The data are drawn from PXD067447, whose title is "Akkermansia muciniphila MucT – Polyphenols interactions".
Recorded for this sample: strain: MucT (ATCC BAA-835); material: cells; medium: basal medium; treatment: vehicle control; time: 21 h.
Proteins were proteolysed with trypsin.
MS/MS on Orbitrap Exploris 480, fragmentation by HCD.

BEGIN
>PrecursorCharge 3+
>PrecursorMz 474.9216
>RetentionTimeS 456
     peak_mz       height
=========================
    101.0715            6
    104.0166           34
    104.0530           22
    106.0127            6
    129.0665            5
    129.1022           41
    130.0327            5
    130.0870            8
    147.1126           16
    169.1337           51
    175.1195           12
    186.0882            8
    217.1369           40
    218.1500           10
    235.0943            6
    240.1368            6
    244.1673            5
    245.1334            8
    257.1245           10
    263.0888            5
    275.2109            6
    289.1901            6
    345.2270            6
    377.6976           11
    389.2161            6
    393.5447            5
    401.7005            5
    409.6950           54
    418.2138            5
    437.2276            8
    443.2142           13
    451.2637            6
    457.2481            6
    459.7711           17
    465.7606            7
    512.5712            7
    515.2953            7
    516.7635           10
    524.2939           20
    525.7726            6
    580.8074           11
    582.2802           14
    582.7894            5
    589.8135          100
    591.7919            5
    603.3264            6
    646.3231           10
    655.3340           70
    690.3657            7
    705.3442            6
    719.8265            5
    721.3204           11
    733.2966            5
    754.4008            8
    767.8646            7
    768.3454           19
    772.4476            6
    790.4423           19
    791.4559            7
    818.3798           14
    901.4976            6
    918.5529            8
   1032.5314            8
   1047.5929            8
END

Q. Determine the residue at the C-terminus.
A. K, that is, lysine.

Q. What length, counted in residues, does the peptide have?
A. 11 residues long.

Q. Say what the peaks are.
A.
ion	m/z
y1	147.11
y2	275.21
y6	790.44
y7	918.55
y7²⁺	459.77
y8	1047.59
y8²⁺	524.29
y9²⁺	589.81
y9³⁺	393.54
y10²⁺	655.33
y10³⁺	437.23
b2	245.13
y1-H2O	129.10
y1-NH3	130.09
y7-NH3	901.50
y7-NH3²⁺	451.26
y8-H2O²⁺	515.30
y9-H2O²⁺	580.81
y10-H2O²⁺	646.32
a2	217.14
internal MM-CO	235.09
internal MM	263.09
imm(M)	104.05

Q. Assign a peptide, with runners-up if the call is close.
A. LMMEKTEREKK (confident)